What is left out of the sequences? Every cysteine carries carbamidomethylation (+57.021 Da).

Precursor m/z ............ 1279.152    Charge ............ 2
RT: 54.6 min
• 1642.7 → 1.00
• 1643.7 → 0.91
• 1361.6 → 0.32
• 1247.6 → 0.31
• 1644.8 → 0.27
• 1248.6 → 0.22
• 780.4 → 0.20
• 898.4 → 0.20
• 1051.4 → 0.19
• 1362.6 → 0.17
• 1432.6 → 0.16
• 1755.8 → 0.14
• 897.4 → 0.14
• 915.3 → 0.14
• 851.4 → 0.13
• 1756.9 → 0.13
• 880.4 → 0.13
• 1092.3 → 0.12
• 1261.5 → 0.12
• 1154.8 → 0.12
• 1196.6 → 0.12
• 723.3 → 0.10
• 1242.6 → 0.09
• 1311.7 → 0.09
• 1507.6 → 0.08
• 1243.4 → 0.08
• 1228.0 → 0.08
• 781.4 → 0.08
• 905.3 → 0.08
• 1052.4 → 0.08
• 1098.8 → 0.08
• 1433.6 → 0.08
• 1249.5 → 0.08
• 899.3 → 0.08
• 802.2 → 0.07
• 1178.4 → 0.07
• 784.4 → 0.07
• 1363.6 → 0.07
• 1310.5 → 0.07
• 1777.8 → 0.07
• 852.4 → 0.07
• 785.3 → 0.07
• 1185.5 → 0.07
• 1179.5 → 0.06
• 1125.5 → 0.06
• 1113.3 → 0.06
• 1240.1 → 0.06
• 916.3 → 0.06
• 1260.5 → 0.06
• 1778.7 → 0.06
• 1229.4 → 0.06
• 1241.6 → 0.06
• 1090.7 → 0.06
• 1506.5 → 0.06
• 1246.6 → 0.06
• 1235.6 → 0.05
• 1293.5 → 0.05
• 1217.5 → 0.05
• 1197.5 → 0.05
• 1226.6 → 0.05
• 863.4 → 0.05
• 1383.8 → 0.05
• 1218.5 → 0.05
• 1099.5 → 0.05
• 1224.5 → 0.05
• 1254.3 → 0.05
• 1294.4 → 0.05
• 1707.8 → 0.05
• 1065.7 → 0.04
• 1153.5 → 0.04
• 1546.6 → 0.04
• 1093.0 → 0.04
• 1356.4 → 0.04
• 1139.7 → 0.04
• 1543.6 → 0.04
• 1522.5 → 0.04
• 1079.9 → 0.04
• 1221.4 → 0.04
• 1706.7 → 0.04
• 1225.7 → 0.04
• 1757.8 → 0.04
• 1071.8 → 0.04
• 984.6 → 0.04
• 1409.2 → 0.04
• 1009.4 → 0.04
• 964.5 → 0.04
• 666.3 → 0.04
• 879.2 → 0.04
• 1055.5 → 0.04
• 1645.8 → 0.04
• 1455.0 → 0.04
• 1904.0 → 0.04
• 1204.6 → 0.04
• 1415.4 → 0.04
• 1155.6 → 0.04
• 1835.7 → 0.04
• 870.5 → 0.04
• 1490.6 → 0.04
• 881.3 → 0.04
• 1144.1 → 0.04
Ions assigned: 1642.7 (y_17), 1643.7 (y_17 13C), 1361.6 (y_14), 1247.6 (y_13), 1248.6 (y_13 13C), 780.4 (y_8), 898.4 (b_7-NH3), 1051.4 (y_11), 1362.6 (y_14 13C), 1432.6 (y_15), 1755.8 (y_18), 897.4 (b_7-H2O), 915.3 (b_7), 851.4 (y_9), 1756.9 (y_18 13C), 1196.6 (b_10), 723.3 (y_7), 781.4 (y_8 13C), 1052.4 (y_11 13C), 1433.6 (y_15 13C), 899.3 (b_7-NH3 13C), 802.2 (b_6), 1310.5 (b_11), 1777.8 (b_16), 852.4 (y_9 13C), 1125.5 (b_9), 916.3 (b_7 13C), 1778.7 (b_16 13C), 1293.5 (b_11-NH3), 1197.5 (b_10 13C), 1294.4 (b_11-NH3 13C), 1707.8 (b_15 13C), 1706.7 (b_15), 964.5 (y_10), 666.3 (y_6)
Shortlist:
1) TFEYNFLPLANPVSLAGGPSFTSK 0.99
Calculated mass: 2556.2900 Da; Cleavages seen: 11 of 23; Neutral mass: 2556.289 Da

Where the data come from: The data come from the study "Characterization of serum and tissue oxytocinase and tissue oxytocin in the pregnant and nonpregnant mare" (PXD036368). Sample: Equus caballus. The proteins had been digested by trypsin. The data come from Orbitrap Fusion. Fragment m/z values are accurate only to about 0.5.